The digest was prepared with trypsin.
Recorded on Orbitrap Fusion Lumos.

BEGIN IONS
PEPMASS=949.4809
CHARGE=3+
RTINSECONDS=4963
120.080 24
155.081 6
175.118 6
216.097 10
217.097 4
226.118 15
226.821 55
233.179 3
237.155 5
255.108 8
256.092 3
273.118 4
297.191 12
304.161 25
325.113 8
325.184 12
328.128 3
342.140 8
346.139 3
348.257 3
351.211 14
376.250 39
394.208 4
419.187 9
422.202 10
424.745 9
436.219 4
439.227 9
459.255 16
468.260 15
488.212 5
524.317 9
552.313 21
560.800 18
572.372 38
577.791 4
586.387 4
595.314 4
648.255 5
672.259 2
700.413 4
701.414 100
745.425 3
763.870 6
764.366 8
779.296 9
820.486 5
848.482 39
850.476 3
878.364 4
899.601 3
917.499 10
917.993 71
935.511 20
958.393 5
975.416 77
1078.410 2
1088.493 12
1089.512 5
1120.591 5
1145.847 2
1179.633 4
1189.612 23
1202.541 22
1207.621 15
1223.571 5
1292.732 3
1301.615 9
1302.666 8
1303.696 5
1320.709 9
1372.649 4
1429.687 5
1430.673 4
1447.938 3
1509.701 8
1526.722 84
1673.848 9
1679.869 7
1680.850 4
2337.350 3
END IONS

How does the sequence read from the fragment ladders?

The 3+ precursor ion, m/z 949.4809, has neutral mass 2845.421 Da.

y ions: C-terminus first, starting mass water plus a proton (19.018):
y1 175.118: +156.100 = R
y2 304.161: +129.043 = E
y3 419.187: +115.026 = D
y5 648.255: +229.068 = a gap, perhaps D + N
y6 779.296: +131.041 = M
y7 878.364: +99.068 = V
y8 975.416: +97.052 = P
y9 1088.493: +113.077 = L/I
y10 1202.541: +114.048 = N
y11 1301.615: +99.074 = V
y12 1372.649: +71.034 = A
y14 1526.722: +154.073 = a gap, perhaps G + P
Whole peptide (MH+) minus the last y ion: 1319.71 = a gap, not read here

b series read N-terminus first; origin at a proton (1.007):
b1 376.250: +375.243 = A with the terminal +304.21
b3 572.372: +196.122 = a gap, perhaps P + V
b4 701.414: +129.042 = E
b5 848.482: +147.068 = F
b6 935.511: +87.029 = S
b8 1120.591: +185.080 = a gap, perhaps A + N, or G + Q
b9 1207.621: +87.030 = S
b10 1320.709: +113.088 = L/I

The steps fix [TMTpro]-A<gap 196.122>EFS<gap 185.080>SL<gap 154.073>AVNLPVM<gap 229.068>DER, where a mass stands for residues that they leave open. Any L could be I.

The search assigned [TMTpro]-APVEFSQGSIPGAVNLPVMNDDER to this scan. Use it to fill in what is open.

PV weighs 196.121, for the gap of 196.122.
QG weighs 185.080, for the gap of 185.080.
PG weighs 154.074, for the gap of 154.073.
ND weighs 229.070, for the gap of 229.068.
Whole peptide: calculated 2845.424 Da, measured 2845.421.

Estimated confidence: 0.99
Annotated peaks: 175.118 -> y1 | 304.161 -> y2 | 419.187 -> y3 | 648.255 -> y5 | 779.296 -> y6 | 878.364 -> y7 | 975.416 -> y8 | 488.212 -> y8++ | 1088.493 -> y9 | 1202.541 -> y10 | 1301.615 -> y11 | 1372.649 -> y12 | 1526.722 -> y14 | 763.870 -> y14++ | 376.250 -> b1 | 572.372 -> b3 | 701.414 -> b4 | 848.482 -> b5 | 935.511 -> b6 | 1120.591 -> b8 | 1207.621 -> b9 | 1320.709 -> b10 | 958.393 -> y8-NH3 | 1509.701 -> y14-NH3 | 917.499 -> b6-H2O | 1189.612 -> b9-H2O | 348.257 -> a1 | 820.486 -> a5 | 1179.633 -> a9 | 155.081 -> internal PG | 216.097 -> internal SQ | 226.118 -> internal PGA | 255.108 -> internal SQG-H2O | 273.118 -> internal SQG | 325.184 -> internal NLP | 439.227 -> internal PGAVN | 552.313 -> internal PGAVNL | 672.259 -> internal PVMNDD | 120.080 -> immonium F | 764.366 -> y14++ isotope